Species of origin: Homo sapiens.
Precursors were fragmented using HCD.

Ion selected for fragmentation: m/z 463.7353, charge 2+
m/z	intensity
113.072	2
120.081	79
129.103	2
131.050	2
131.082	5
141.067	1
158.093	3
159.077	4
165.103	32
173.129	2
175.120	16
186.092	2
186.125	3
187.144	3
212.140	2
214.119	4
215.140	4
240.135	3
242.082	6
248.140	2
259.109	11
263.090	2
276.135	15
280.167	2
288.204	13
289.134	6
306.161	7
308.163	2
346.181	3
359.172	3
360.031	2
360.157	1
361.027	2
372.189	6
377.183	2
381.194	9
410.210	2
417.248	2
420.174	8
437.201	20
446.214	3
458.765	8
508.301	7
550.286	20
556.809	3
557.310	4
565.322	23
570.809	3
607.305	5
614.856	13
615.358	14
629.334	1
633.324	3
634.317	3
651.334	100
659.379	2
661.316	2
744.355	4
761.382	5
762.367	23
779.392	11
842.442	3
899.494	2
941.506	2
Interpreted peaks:
y1 175.120
y2 306.161
y3 437.201
y4 550.286
y5 651.334
y6 779.392
b2 276.135
b3 377.183
y1-NH3 158.093
y2-NH3 289.134
y3-NH3 420.174
y5-H2O 633.324
y6-H2O 761.382
y6-NH3 762.367
y6-H2O^2 381.194
b2-NH3 259.109
b3-H2O 359.172
b3-NH3 360.157
a2 248.140
internal-TI-CO 187.144
internal-TI 215.140
internal-MM 263.090
internal-TIM 346.181
F immonium 120.081
Shortlist: {"FQTIMMR": "99%"}
PTMs: none
Molecular formula: C40H67N11O10S2
Explained intensity: 64%
Bond coverage: 6 of 6
Organism: Homo sapiens
Precursor neutral mass: 925.456 Da
Order taken from the database: none